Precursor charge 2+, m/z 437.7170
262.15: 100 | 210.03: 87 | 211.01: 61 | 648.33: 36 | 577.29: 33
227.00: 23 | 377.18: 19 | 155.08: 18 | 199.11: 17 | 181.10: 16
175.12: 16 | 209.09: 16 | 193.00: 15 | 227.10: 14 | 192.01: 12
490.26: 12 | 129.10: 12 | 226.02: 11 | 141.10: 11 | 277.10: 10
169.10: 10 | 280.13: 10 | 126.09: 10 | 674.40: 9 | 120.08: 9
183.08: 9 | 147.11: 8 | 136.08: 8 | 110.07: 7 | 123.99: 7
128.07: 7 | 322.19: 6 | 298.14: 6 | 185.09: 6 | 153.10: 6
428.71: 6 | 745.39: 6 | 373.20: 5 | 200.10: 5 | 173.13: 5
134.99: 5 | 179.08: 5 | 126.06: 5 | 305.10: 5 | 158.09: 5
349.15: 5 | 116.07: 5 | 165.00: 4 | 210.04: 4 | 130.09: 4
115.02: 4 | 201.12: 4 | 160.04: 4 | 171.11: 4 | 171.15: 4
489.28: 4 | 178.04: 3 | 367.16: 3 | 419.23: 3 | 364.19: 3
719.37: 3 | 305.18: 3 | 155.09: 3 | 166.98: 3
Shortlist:
1) EPLASDSR (65%)
2) EPWMVGR (20%)
3) EPALSDSR (15%)
Measured neutral mass: 873.419 Da
Peak assignments, taking the likeliest candidate: y1-NH3 (158.09), y1 (175.12), a2 (199.11), b2-H2O (209.09), b2 (227.10), y2 (262.15), y7-H2O^2 (364.19), y7^2 (373.20), y3 (377.18), prec-H2O^2 (428.71), y6 (648.33), y7 (745.39)

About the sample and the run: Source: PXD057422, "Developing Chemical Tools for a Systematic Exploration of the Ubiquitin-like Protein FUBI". The biological material was derived from Homo sapiens. For digestion, trypsin was used. Tandem mass spectra were obtained on Orbitrap Exploris 480. These are deconvoluted peaks, so an ion of higher charge, the precursor included, can appear at its 1+ m/z.